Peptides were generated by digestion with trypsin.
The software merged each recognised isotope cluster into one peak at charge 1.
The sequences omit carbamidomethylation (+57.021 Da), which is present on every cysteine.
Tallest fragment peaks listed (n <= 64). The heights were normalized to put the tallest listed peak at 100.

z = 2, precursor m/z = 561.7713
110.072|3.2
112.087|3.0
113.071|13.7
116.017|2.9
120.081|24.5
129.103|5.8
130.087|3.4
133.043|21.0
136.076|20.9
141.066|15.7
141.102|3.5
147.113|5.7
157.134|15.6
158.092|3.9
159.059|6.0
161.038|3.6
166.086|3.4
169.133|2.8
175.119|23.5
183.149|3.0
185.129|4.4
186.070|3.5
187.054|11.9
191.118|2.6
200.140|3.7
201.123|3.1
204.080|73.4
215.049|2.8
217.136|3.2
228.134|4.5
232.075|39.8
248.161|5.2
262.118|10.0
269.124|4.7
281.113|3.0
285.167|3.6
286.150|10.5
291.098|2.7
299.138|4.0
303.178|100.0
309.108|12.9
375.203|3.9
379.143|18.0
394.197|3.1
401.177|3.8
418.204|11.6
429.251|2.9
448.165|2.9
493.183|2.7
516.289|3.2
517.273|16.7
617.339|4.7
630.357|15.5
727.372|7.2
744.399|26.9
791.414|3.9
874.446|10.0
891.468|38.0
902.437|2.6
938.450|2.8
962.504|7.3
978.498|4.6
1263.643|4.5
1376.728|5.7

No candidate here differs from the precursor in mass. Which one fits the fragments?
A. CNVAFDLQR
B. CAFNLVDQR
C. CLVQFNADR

Option B. Matched ions (b and y): 4 for A, 11 for B and 2 for C.

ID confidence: 99%
Peaks accounted for: y2 303.178, a2 204.080, b2 232.075, y7 891.468, y6 744.399, F immonium 120.081, y1 175.119, a1 133.043, b3 379.143, y4 517.273, y5 630.357, y3 418.204, y2-NH3 286.150, int FN 262.118, y7-NH3 874.446, y8 962.504, y6-NH3 727.372, int NL 228.134, int FNL 375.203, y1-NH3 158.092, y3-NH3 401.177, int NL-CO 200.140, y2-H2O 285.167, R-NH3 immonium 112.087, b4 493.183